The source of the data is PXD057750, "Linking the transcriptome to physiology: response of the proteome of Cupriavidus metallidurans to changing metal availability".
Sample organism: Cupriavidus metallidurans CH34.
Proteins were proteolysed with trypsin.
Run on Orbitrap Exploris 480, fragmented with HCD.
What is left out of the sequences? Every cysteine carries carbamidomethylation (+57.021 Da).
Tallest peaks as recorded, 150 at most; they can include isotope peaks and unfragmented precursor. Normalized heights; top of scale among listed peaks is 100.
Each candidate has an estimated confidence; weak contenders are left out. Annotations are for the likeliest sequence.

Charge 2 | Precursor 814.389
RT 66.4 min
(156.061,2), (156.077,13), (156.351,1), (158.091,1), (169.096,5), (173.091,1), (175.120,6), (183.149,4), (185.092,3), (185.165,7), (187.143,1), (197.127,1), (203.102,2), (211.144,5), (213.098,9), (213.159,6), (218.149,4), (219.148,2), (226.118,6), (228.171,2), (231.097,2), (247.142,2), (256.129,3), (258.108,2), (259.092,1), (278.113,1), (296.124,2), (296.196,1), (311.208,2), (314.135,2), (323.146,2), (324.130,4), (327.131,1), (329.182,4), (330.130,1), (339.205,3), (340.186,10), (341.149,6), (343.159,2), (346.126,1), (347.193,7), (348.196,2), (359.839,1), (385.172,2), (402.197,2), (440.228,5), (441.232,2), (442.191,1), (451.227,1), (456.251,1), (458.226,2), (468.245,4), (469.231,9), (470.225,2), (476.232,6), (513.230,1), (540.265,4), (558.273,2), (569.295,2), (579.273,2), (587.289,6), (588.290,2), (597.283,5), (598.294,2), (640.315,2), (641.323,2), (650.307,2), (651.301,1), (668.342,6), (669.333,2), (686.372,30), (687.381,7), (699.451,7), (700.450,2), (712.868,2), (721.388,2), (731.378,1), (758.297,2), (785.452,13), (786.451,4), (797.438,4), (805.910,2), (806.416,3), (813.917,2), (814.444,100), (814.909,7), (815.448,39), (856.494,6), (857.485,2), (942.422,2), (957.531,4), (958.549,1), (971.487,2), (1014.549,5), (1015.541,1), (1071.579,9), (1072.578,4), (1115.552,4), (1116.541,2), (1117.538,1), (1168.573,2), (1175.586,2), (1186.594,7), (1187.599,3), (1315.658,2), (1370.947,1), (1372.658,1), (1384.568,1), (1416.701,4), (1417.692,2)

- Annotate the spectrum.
  156.077: y1+ +H, 213.098: y2+ +G, 440.228: y4+ +VQ, 587.289: y5+ +F, 686.372: y6+ +V, 971.487: y9+ +GDL, 1115.552: y11+ +SG, 558.273: y11++, 1372.658: y13+ +EQ, 169.096: b2+ +AP, 256.129: b3+ +S, 385.172: b4+ +E, 513.230: b5+ +Q, 942.422: b10+, 323.146: y3-H2O+, 324.130: y3-NH3+, 669.333: y6-NH3+, 296.124: internal-PSE-H2O, 314.135: internal-PSE, 343.159: internal-GGDL, 442.191: internal-PSEQ, 441.232: y4+ isotope, 588.290: y5+ isotope, 687.381: y6+ isotope

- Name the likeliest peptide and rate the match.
  1. APSEQSGGDLVFVQGH: near certain

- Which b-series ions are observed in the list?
  b2, b3, b4, b5 and b10.

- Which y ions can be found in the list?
  y1, y2, y4, y5, y6, y9, y11 and y13.